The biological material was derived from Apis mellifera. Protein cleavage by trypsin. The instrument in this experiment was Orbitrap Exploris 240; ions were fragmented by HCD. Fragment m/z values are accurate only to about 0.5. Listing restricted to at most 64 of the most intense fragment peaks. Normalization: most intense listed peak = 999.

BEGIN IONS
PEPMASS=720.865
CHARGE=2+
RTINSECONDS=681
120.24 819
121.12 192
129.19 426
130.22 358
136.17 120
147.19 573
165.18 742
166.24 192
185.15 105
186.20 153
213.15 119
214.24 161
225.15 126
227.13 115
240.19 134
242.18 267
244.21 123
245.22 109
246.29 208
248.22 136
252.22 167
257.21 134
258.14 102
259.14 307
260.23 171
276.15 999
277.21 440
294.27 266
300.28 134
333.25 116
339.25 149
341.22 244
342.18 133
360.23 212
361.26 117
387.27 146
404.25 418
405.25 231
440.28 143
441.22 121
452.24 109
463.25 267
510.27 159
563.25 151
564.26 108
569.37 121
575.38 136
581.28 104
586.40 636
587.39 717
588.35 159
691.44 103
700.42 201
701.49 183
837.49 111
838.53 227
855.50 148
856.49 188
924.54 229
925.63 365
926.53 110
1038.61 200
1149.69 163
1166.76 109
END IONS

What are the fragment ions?
m/z 147.19: y1 +K
m/z 246.29: y2 +V
m/z 360.23: y3 +N
m/z 586.40: y5 +PE
m/z 700.42: y6 +N
m/z 837.49: y7 +H
m/z 924.54: y8 +S
m/z 276.15: b2 +FQ
m/z 404.25: b3 +Q
m/z 855.50: b7
m/z 129.19: y1-H2O
m/z 569.37: y5-NH3
m/z 259.14: b2-NH3
m/z 387.27: b3-NH3
m/z 587.39: b5-NH3
m/z 838.53: b7-NH3
m/z 248.22: a2
m/z 588.35: b5-NH3 M+1

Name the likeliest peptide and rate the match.
FQQLSHNPENVK
Confidence in the match: confident
Other contenders: nothing close

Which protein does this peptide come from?
Uncharacterized protein LOC726118 (726118, A0A7M7FYW9), residues 51 to 62.

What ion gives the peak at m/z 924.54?
The annotation at m/z 924.54 is y8, which stands for the last 8 residues (SHNPENVK), charge 1+.